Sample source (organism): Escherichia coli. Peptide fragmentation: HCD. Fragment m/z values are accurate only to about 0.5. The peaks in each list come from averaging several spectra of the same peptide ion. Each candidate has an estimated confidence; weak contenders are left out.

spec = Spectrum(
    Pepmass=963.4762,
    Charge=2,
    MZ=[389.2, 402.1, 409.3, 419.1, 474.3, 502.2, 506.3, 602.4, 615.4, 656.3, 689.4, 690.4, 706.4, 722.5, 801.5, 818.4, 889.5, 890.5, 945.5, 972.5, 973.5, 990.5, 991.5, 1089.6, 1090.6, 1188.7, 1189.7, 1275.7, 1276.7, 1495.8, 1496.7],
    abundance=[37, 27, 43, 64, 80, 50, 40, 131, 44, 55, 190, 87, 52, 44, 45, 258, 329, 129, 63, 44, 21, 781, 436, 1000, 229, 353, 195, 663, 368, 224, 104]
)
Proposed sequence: LTSEGYSVVTAESGAEGLR 99%
Modifications: none
Monoisotopic mass: 1924.9378 Da
Intensity explained: 88%
Protein match: Transcriptional regulatory protein GlrR (glrR, P0AFU4)
Residues the ladder does not order: L1-E4, G5-Y6, G14-A15, E16-R19
Fragment assignments: 474.3 [y4], 602.4 [y6], 689.4 [y7], 690.4 [y7 13C], 801.5 [y8-NH3], 818.4 [y8], 889.5 [y9], 890.5 [y9 13C], 972.5 [y10-H2O], 990.5 [y10], 991.5 [y10 13C], 1089.6 [y11], 1188.7 [y12], 1189.7 [y12 13C], 1275.7 [y13], 1276.7 [y13 13C], 1495.8 [y15], 1496.7 [y15 13C]